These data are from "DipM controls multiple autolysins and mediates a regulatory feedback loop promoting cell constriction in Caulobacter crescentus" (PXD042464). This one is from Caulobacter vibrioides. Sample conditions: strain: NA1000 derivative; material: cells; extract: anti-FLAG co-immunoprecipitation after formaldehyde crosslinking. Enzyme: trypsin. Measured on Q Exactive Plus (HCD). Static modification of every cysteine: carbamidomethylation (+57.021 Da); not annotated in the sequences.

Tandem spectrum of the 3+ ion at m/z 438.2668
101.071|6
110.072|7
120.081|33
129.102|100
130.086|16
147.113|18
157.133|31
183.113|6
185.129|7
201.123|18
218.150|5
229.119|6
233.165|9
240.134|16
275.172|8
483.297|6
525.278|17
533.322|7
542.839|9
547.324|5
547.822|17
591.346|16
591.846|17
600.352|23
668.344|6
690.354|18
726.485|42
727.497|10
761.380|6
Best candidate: LDTEKPLKLGAK
Estimated confidence: very strong, 99%
Alternative assignments: none
Modified residues: none; Chemical formula: C59H105N15O18; Precursor mass error: +1.8 ppm; Protein: Cell division protein DipM (dipM, A0A0H3C9Q9); Position in protein: 325-336; Order not fixed by the main ion series: T3-K5, P6-L9
Fragment annotation: 129.102 y1-H2O+, 130.086 y1-NH3+, 147.113 y1+, 201.123 a2+, 218.150 y2+, 229.119 b2+, 275.172 y3+, 542.839 y10++, 591.346 y11-H2O++, 591.846 y11-NH3++, 600.352 y11++, 726.485 y7+